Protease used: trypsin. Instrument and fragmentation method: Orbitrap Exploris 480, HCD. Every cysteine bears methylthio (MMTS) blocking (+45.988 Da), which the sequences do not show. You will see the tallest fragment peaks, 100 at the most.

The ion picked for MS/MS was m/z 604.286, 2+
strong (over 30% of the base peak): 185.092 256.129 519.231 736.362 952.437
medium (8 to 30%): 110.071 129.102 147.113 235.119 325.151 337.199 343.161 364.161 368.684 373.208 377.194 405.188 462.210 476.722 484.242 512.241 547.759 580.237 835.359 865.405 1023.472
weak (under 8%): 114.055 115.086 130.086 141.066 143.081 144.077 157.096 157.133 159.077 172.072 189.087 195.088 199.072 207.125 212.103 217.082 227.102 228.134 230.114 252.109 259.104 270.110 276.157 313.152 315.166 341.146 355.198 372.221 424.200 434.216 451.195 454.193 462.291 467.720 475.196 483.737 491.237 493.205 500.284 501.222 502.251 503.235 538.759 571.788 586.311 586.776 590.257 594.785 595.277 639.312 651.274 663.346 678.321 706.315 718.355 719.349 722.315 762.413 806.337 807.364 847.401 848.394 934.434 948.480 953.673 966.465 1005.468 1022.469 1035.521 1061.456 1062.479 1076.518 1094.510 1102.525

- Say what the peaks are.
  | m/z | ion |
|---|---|
| 110.07 | Imm-H |
| 114.06 | b1 |
| 115.09 | internal AA-CO |
| 129.10 | y1-H2O |
| 130.09 | y1-NH3 |
| 141.07 | internal AS-H2O |
| 143.08 | internal AA |
| 147.11 | y1 |
| 157.10 | a2 |
| 159.08 | internal AS |
| 185.09 | b2 |
| 189.09 | internal SE-CO |
| 199.07 | internal SE-H2O |
| 207.13 | internal PH-CO |
| 212.10 | internal AAS-H2O |
| 217.08 | internal SE |
| 227.10 | internal EP |
| 228.13 | a3 |
| 230.11 | internal AAS |
| 235.12 | internal PH |
| 256.13 | b3 |
| 276.16 | y2 |
| 315.17 | a4 |
| 325.15 | b4-H2O |
| 343.16 | b4 |
| 355.20 | y3-H2O |
| 364.16 | internal EPH |
| 368.68 | y6++ |
| 373.21 | y3 |
| 424.20 | y7-H2O++ |
| 451.20 | internal SEPH |
| 454.19 | b5-H2O |
| 467.72 | y8-H2O++ |
| 476.72 | y8++ |
| 484.24 | y4-H2O |
| 493.21 | internal EPHE |
| 502.25 | y4 |
| 503.24 | y9-H2O++ |
| 512.24 | y9++ |
| 538.76 | y10-H2O++ |
| 547.76 | y10++ |
| 590.26 | internal PHEPE |
| 595.28 | parent-H2O++ |
| 639.31 | y5 |
| 678.32 | a7 |
| 706.32 | b7 |
| 718.36 | y6-H2O |
| 736.36 | y6 |
| 807.36 | a8 |
| 835.36 | b8 |
| 847.40 | y7-H2O |
| 865.41 | y7 |
| 934.43 | y8-H2O |
| 952.44 | y8 |
| 1005.47 | y9-H2O |
| 1023.47 | y9 |
| 1061.46 | b10 |
| 1094.51 | y10 |

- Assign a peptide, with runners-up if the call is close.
  [Acetyl]-AAASEPHEPEK
Certainty: confident, 99%
Not ruled out: none

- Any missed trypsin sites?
  Count: 0.

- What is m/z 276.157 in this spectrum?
  The peak at m/z 276.157 comes from y2, that is, the last 2 residues (EK), charge 1+.